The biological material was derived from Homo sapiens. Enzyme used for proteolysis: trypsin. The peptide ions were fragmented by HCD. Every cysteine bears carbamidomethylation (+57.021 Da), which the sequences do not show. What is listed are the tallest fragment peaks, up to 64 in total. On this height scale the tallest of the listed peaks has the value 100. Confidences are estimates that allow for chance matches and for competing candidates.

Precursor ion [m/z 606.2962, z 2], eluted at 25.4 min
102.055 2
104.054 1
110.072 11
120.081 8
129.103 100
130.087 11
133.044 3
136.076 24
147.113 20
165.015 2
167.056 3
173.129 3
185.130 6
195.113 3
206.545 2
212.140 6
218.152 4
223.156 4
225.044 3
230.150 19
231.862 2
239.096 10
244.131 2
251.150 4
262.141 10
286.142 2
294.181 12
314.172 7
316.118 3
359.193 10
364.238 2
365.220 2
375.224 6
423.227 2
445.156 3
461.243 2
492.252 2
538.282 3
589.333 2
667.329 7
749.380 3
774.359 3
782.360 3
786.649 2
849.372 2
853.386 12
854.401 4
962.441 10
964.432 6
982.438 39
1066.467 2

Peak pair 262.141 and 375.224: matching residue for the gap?
The spacing comes out at 113.083. That corresponds to leucine or isoleucine (L/I), residue mass 113.084.

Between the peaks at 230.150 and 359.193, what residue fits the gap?
The difference is 129.043, which corresponds to glutamate (E), residue mass 129.043.

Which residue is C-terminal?
K, lysine.

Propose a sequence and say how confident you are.
TKEADEYLDK
Assignment confidence: almost certain, 99%

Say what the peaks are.
- y1 +K, 147.113
- y2 +D, 262.141
- y3 +L, 375.224
- y4 +Y, 538.282
- y5 +E, 667.329
- y6 +D, 782.360
- y7 +A, 853.386
- y8 +E, 982.438
- b2 +TK, 230.150
- b3 +E, 359.193
- y1-H2O, 129.103
- y1-NH3, 130.087
- y2-H2O, 244.131
- y8-H2O, 964.432
- b2-H2O, 212.140
- internal-EADE, 445.156
- imm E, 102.055
- imm Y, 136.076